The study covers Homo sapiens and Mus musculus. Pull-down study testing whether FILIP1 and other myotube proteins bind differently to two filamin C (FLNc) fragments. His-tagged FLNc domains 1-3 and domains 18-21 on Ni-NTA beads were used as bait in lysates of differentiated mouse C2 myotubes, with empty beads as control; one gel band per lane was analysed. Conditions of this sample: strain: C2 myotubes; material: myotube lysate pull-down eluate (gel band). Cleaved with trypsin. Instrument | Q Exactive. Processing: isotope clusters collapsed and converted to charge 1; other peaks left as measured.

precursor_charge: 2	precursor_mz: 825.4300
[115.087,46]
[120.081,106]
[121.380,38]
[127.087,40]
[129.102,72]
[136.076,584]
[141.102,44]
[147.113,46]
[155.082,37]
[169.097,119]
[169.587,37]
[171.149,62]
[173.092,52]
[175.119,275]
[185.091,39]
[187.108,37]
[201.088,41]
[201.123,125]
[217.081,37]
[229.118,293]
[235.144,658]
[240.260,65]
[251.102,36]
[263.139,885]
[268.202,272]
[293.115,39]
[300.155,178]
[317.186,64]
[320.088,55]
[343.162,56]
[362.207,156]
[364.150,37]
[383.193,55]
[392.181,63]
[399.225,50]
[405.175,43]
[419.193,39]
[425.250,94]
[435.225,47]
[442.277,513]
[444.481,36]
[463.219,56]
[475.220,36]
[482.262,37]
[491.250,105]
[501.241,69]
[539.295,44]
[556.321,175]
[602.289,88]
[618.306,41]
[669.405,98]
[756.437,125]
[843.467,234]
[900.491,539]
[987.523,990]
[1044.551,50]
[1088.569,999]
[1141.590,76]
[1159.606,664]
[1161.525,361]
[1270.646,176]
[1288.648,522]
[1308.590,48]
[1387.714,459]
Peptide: YVVEATSGSSLNPGLR (99%)
PTMs: none; Calculated mass: 1648.8420 Da; Error: +2.1 ppm; Explained intensity: 79%; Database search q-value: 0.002; From protein: Synaptopodin 2-like protein (Synpo2l, Q8BWB1); Location: 769-784; Species: Mus musculus; Residues the ladder does not order: Y1-V2, P13-L15
Fragment assignments:
* 127.087 = int(PG-CO)
* 136.076 = immonium Y
* 155.082 = int(PG)
* 173.092 = int(AT)
* 175.119 = y1
* 201.088 = int(EA)
* 201.123 = int(SL)
* 229.118 = int(VE)
* 235.144 = a2
* 263.139 = b2
* 300.155 = int(VEA)
* 362.207 = b3
* 399.225 = int(VVEA)
* 425.250 = y4-NH3
* 442.277 = y4
* 491.250 = b4
* 539.295 = y5-NH3
* 556.321 = y5
* 669.405 = y6
* 756.437 = y7
* 843.467 = y8
* 900.491 = y9
* 987.523 = y10
* 1088.569 = y11
* 1141.590 = y12-H2O
* 1159.606 = y12
* 1270.646 = y13-H2O
* 1288.648 = y13
* 1387.714 = y14